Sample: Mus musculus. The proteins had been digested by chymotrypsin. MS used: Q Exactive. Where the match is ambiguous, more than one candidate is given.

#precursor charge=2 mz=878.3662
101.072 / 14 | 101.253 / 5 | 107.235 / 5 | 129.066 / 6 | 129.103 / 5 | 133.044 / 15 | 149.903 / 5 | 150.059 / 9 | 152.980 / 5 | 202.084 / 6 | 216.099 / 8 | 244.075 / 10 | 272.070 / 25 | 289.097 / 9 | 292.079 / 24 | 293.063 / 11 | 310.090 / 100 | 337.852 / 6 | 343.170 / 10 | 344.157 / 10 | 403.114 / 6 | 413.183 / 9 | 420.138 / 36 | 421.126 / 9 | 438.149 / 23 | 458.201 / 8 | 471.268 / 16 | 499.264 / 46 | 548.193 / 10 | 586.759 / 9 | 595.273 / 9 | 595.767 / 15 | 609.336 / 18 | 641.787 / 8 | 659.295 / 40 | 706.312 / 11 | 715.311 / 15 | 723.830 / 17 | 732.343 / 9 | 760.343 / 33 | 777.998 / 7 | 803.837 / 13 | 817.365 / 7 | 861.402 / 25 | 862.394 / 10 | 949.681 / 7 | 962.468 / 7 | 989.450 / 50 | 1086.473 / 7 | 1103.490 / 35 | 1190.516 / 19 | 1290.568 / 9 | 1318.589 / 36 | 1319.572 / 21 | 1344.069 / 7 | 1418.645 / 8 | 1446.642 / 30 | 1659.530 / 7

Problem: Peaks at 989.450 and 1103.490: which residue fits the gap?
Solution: For a gap of 114.040, the match is asparagine (N), with residue mass 114.043.

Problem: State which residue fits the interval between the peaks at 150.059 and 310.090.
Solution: The residue matching the gap of 160.031 is cysteine (C) with carbamidomethylation, residue mass 160.031.

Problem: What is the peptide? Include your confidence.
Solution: RGEGVC(cam)TTQNSQQC(cam)M, probability 99%

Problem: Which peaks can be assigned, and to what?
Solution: [(101.072, "imm. Q"), (133.044, "imm. C(cam)"), (150.059, "y1"), (202.084, "int(NS)"), (216.099, "int(SQ)"), (289.097, "int(QC(cam))"), (292.079, "y2-H2O"), (310.090, "y2"), (343.170, "b3"), (344.157, "int(TQN)"), (420.138, "y3-H2O"), (421.126, "y3-NH3"), (438.149, "y3"), (458.201, "int(QNSQ)"), (471.268, "a5"), (499.264, "b5"), (548.193, "y4-H2O"), (586.759, "b11-H2O^2"), (595.767, "b11^2"), (659.295, "b6"), (715.311, "b13-NH3^2"), (723.830, "b13^2"), (732.343, "a7"), (760.343, "b7"), (803.837, "b14^2"), (861.402, "b8"), (989.450, "b9"), (1086.473, "b10-NH3"), (1103.490, "b10"), (1190.516, "b11"), (1318.589, "b12"), (1418.645, "a13"), (1446.642, "b13")]

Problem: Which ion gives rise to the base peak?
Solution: The signal at m/z 310.090 corresponds to y2, namely the last 2 residues (CM), charge 1+.

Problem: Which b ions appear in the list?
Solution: b3, b5, b6, b7, b8, b9, b10, b11, b12, b13 and b14.